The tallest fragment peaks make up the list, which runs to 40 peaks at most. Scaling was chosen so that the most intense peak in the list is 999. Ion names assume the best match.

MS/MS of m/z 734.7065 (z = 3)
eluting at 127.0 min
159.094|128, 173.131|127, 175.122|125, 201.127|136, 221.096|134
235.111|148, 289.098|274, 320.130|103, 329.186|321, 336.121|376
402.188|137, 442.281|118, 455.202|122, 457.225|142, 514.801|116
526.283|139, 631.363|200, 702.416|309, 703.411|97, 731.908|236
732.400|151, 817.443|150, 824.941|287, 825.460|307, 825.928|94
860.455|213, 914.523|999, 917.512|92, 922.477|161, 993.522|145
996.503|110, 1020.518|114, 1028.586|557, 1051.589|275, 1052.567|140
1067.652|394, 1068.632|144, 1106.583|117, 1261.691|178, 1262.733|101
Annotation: 159.094 imm(W) | 175.122 y1 | 221.096 b2 | 320.130 internal GDF | 336.121 b3 | 442.281 y4 | 526.283 y9++ | 631.363 y11++ | 702.416 y6 | 731.908 y13++ | 817.443 y7 | 824.941 y14++ | 860.455 y15++ | 914.523 y8 | 1051.589 y9 | 1261.691 y11
Candidates, best first: {"YGDFAWSNPLHPDIFPGLR": "confident, 99%"}
Molecular formula: C105H144N26O27 | Monoisotopic mass: 2201.0694 Da | Error: +12.8 ppm | Bonds covered: 12 of 18 | Protein: Sphingosine-1-phosphate lyase 1 (SGPL1, O95470) | Organism: Homo sapiens | Termini: one end was not made by the enzyme | Order taken from the database: Y1-G2, S7-N8, P9-L10, I14-F15, P16-L18

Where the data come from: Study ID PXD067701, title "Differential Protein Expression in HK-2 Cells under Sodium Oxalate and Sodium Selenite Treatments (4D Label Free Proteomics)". organism=Homo sapiens. Experimental condition: strain: HK-2; material: cells. For digestion, trypsin was used. Acquired on Q Exactive with HCD.